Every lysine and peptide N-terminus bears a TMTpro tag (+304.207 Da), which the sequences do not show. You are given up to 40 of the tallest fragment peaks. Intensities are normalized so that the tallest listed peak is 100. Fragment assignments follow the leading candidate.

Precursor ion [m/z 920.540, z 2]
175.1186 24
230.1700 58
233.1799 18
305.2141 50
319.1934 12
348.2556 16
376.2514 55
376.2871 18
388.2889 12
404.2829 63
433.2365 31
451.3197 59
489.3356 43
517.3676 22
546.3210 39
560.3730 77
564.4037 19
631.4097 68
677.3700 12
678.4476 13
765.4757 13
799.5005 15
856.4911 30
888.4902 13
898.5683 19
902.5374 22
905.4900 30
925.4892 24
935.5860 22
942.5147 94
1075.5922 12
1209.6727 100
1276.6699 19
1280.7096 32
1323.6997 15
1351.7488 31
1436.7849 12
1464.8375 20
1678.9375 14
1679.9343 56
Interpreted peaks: y1 = 175.1186 | y7 = 677.3700 | y10 = 942.5147 | y13 = 1209.6727 | y14 = 1280.7096 | y15 = 1351.7488 | y16 = 1464.8375 | b1 = 376.2514 | b2 = 489.3356 | b3 = 560.3730 | b4 = 631.4097 | b6 = 799.5005 | b7 = 898.5683 | y10-17 = 925.4892 | a1 = 348.2556 | whole tag = 305.2141
Best hit: ALAAPAVPPAPGPPGPR (0.99)
Modifications: only the fixed ones
Bond coverage: 8 of 16
Protein match: Serine/threonine-protein kinase PAK 4 (Pak4, Q8BTW9)
Location: 276-292
Taxon: Mus musculus
Neutral mass: 1839.065 Da
Residues the ladder does not order: P5-A6, P8-A10, P11-P16

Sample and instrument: The sample was sourced from Mus musculus. Protein cleavage by trypsin. Analysis was carried out on Orbitrap Fusion Lumos.